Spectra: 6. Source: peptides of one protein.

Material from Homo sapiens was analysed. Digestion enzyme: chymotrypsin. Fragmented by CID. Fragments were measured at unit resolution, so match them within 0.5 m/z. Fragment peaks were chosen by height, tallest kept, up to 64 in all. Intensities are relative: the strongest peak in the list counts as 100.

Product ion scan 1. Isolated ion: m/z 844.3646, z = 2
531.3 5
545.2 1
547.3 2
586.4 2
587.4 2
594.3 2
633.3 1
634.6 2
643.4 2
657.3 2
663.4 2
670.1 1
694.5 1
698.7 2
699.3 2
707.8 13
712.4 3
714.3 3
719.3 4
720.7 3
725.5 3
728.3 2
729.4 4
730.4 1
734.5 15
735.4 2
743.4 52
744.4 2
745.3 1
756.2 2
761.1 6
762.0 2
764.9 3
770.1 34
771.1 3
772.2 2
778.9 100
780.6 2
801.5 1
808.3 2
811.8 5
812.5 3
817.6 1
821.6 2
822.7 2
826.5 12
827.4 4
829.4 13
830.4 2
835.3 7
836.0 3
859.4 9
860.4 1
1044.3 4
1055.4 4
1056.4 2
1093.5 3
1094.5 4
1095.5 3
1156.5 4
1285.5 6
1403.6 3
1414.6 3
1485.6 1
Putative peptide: RQPNCDDPETEEAAL, secure, 99%
Peak identities: y6 = 633.3, b12^2 = 707.8, b6 = 714.3, b13-18^2 = 734.5, b13^2 = 743.4, b14-18^2 = 770.1, b14^2 = 778.9, b7 = 829.4, b7 13C = 830.4, y8 = 859.4, y8 13C = 860.4, b9 = 1055.4, b9 13C = 1056.4, b10 = 1156.5, b11 = 1285.5, y13 = 1403.6, b12 = 1414.6, b13 = 1485.6

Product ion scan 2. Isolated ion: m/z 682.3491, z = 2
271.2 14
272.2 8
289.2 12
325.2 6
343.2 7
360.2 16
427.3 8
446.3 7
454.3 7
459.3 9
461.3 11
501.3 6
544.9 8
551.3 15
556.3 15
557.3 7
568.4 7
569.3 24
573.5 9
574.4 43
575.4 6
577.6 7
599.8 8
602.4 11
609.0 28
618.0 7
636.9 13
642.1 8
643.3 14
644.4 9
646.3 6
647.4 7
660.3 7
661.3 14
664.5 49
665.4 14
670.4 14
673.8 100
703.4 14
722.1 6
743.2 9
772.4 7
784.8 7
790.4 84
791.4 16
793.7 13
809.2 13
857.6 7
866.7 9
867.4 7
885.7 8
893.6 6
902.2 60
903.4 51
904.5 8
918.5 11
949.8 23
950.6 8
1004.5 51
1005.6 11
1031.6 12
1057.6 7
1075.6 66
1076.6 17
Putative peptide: C(+57.02)KATLSEKLGGAE, secure, 99%
Peak identities: b2-18 = 271.2, b2 = 289.2, b3-17 = 343.2, b3 = 360.2, y5 = 446.3, b4 = 461.3, b10^2 = 544.9, b5-18 or y6-18 = 556.3, b11^2 = 573.5, y6 or b5 = 574.4, y12^2 = 602.4, b12^2 = 609.0, b6-18 = 643.3, b6 = 661.3, precursor-18^2 = 673.8, y7 = 703.4, y8 = 790.4, y8 13C = 791.4, b8 = 918.5, y10 = 1004.5, y10 13C = 1005.6, b9 = 1031.6, y11-18 = 1057.6, y11 = 1075.6, y11 13C = 1076.6

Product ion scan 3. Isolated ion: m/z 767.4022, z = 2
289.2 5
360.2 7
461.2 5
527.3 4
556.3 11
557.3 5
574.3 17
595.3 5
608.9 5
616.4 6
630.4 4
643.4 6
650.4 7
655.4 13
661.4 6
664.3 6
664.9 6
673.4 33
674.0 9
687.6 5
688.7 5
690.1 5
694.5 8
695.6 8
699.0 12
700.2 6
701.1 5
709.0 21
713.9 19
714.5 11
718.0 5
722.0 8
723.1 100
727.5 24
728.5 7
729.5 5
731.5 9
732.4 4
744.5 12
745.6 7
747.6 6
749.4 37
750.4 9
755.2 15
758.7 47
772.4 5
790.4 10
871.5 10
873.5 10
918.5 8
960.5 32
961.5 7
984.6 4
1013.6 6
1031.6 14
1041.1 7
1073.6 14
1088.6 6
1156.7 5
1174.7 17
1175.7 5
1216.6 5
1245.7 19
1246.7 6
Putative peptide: C(+57.02)KATLSEKLGGAEVA, secure, 99%
Peak identities: b2 = 289.2, b3 = 360.2, b4 = 461.2, b5-18 = 556.3, b5 = 574.3, y7 = 616.4, b6-18 = 643.4, b6 = 661.4, b13^2 = 673.4, y14^2 = 687.6, b14^2 = 723.1, y8-17 = 727.5, y8-17 13C = 728.5, y8 = 744.5, y8 13C = 745.6, precursor-18^2 = 758.7, b7-18 = 772.4, b7 = 790.4, y9 = 873.5, b8 = 918.5, y10 = 960.5, y10 13C = 961.5, b9-18 = 1013.6, b9 = 1031.6, y11 = 1073.6, b10 = 1088.6, y12-18 = 1156.7, y12 = 1174.7, y12 13C = 1175.7, b12 = 1216.6, y13 = 1245.7, y13 13C = 1246.7

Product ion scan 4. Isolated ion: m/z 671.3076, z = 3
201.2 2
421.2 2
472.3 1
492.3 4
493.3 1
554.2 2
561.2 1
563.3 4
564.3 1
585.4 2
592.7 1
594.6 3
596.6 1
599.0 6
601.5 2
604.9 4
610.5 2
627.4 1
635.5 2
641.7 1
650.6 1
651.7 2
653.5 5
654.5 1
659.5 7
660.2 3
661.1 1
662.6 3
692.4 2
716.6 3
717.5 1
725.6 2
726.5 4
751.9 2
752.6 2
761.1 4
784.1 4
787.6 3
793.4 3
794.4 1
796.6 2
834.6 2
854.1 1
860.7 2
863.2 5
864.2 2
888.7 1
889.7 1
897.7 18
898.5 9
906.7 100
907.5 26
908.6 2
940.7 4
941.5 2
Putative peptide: TVSGTDC(+57.02)VAKEATEAAKC(+57.02)N, secure, 99%
Peak identities: b2 = 201.2, y4 = 492.3, y4 13C = 493.3, y5 = 563.3, y5 13C = 564.3, b12^2 = 610.5, y6 = 692.4, y13^2 = 726.5, b15^2 = 761.1, y14^2 = 784.1, y7 = 793.4, y7 13C = 794.4, b16^2 = 796.6, y15^2 = 834.6, y16^2 = 863.2, y17-18^2 = 897.7, y17^2 = 906.7

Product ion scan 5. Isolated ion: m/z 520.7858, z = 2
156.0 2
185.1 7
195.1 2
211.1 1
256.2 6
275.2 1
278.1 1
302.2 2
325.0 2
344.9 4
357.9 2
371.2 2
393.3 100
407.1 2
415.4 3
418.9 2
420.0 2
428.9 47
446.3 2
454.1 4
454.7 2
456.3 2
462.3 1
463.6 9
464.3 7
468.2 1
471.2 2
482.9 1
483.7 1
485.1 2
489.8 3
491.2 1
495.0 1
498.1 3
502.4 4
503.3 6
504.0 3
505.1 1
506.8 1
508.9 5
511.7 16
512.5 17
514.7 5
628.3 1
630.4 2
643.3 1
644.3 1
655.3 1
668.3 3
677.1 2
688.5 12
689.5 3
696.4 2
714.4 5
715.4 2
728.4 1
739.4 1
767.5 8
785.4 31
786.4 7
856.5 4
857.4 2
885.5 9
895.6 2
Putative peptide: LAAPPGHQLH, secure, 99%
Peak identities: y1 = 156.0, b2 = 185.1, b3 = 256.2, y6^2 = 344.9, y7^2 = 393.3, y8^2 = 428.9, y9^2 = 464.3, precursor-18^2 = 511.7, y6 = 688.5, y6 13C = 689.5, y7-18 = 767.5, y7 = 785.4, y7 13C = 786.4, y8 = 856.5, y8 13C = 857.4, b9 = 885.5

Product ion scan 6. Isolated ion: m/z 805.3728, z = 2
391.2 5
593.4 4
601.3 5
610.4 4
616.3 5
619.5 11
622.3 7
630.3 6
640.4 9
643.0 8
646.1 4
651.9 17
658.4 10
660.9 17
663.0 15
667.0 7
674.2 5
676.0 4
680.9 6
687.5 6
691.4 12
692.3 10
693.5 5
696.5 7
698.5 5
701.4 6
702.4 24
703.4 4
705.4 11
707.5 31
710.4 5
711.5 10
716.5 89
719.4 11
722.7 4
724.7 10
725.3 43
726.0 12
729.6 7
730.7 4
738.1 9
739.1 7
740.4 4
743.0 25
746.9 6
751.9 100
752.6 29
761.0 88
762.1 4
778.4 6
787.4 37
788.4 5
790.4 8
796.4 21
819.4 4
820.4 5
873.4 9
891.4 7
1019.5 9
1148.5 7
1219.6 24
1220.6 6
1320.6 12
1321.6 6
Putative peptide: TVSGTDC(+57.02)VAKEATEAA, secure, 99%
Peak identities: y4 = 391.2, b13^2 = 660.9, y7-18 = 701.4, y7-17 = 702.4, y14^2 = 705.4, b14-18^2 = 716.5, y7 = 719.4, b14^2 = 725.3, b15^2 = 761.0, y8 = 790.4, precursor-18^2 = 796.4, b8 = 820.4, b9-18 = 873.4, b9 = 891.4, b10 = 1019.5, b11 = 1148.5, b12 = 1219.6, b12 13C = 1220.6, b13 = 1320.6, b13 13C = 1321.6

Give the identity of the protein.
Alpha-2-HS-glycoprotein (AHSG, P02765).

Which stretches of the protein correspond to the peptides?
RQPNCDDPETEEAAL (28-42), TVSGTDCVAKEATEAA (202-217), TVSGTDCVAKEATEAAKCN (202-220), CKATLSEKLGGAE (230-242), CKATLSEKLGGAEVA (230-244), LAAPPGHQLH (301-310).

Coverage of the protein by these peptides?
That is 59 of 367 residues, so 16%.